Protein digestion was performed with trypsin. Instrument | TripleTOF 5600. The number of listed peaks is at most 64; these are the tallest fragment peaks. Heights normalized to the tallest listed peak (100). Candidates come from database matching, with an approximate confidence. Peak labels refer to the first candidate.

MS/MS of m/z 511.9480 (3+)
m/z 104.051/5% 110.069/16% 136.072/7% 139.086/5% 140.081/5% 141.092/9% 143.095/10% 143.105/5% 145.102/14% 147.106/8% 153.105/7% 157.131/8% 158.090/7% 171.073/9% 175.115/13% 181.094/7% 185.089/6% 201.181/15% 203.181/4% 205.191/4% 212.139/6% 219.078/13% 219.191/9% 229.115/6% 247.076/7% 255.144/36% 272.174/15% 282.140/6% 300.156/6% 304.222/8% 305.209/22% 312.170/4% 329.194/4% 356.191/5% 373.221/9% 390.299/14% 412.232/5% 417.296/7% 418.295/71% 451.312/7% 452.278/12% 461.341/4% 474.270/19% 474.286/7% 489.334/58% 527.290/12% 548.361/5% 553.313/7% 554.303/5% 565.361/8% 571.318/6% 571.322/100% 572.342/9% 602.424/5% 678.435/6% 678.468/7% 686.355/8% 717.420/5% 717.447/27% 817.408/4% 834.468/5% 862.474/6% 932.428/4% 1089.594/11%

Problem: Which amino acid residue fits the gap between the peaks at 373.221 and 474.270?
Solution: The gap amounts to 101.049; the matching residue is threonine (T) at residue mass 101.048.

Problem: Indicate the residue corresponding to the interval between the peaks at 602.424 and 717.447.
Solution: The gap amounts to 115.023; the matching residue is aspartate (D) at residue mass 115.027.

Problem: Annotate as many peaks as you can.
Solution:
mz,ion
272.174,y2
373.221,y3
474.270,y4
571.318,y5
686.355,y6
932.428,y8
418.295,b1
489.334,b2
602.424,b3
717.447,b4
158.090,y1-NH3
255.144,y2-NH3
356.191,y3-NH3
553.313,y5-H2O
554.303,y5-NH3
390.299,a1
461.341,a2
247.076,int DM
300.156,int AID
104.051,imm(M)

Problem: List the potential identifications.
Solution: [iTRAQ8plex]-IAIDMDPTTPR
Probability correct: 0.99

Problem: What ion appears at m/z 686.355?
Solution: m/z: 686.355 | Ion: y6 | Description: the last 6 residues (DPTTPR), charge 1+